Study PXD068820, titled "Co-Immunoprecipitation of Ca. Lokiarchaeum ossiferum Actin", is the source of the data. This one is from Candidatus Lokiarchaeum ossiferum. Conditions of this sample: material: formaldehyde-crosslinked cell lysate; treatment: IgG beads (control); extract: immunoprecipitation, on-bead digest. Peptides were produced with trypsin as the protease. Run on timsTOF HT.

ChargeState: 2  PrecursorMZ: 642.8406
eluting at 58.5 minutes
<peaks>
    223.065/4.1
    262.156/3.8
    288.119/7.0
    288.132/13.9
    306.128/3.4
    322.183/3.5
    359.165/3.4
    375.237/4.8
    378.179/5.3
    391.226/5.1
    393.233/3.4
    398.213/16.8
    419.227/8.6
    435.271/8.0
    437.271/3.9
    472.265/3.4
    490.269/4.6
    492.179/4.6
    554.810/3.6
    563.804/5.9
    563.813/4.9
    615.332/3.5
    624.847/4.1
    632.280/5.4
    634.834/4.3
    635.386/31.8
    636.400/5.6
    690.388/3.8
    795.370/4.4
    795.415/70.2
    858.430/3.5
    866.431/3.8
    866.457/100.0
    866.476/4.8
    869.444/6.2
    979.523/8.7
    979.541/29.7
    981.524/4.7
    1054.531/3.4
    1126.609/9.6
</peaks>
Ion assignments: y2 +FR 322.183 | y3 +L 435.271 | y5 +SL 635.386 | y6 +C[Carbamidomethyl] 795.415 | y6^2+ 398.213 | y7 +A 866.457 | y8 +L 979.541 | y9 +F 1126.609 | y9^2+ 563.804 | b4 419.227 | b5 +A 490.269 | y9-H2O^2+ 554.810 | b3-H2O 288.132 | b6-H2O 632.280
Peptide: GTFLAC[Carbamidomethyl]SLLFR [99%]
Modified residues: carbamidomethylation on C6
Molecular formula: C59H93N15O15S
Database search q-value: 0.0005
Taxon: Candidatus Lokiarchaeum
Precursor neutral mass: 1283.667 Da